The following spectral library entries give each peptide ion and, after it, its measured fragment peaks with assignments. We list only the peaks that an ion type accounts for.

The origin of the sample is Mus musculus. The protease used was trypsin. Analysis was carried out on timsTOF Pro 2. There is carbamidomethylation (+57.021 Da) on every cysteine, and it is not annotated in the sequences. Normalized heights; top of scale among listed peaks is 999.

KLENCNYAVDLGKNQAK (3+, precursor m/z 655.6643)
328.195 159 y3-H2O
329.182 150 y3-NH3
380.175 246 b6(2+)
460.250 548 y4
468.245 240 b4-NH3
485.268 285 b4
588.346 154 y5
645.300 479 b5
645.364 626 y6
742.318 149 b6-NH3
758.453 751 y7
759.347 737 b6
797.891 118 y14(2+)
873.479 999 y8
972.545 382 y9
973.549 393 y9 13C
993.451 532 b8
1043.588 299 y10
1207.541 238 b10
Match confidence: almost certain

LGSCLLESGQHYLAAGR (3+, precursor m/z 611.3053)
227.174 237 LL internal
248.069 276 SC internal
286.152 217 y3-NH3
303.178 380 y3
361.151 363 SCL internal
374.213 697 y4
387.202 393 CLL internal
390.179 343 a4
418.171 292 b4
487.293 879 y5
513.247 232 b5-H2O
530.269 725 y10(2+)
586.281 355 y11-NH3(2+)
594.789 944 y11(2+)
650.358 846 y6
651.330 928 y12(2+)
707.872 487 y13(2+)
708.374 547 y13(2+) 13C
787.418 742 y7
787.889 605 y14(2+)
859.916 508 y16(2+)
860.419 618 b8
972.498 921 y9
1059.529 668 y10
1171.552 198 y11-NH3
1188.573 999 y11
1301.653 287 y12
1302.665 307 y12 13C
Match confidence: almost certain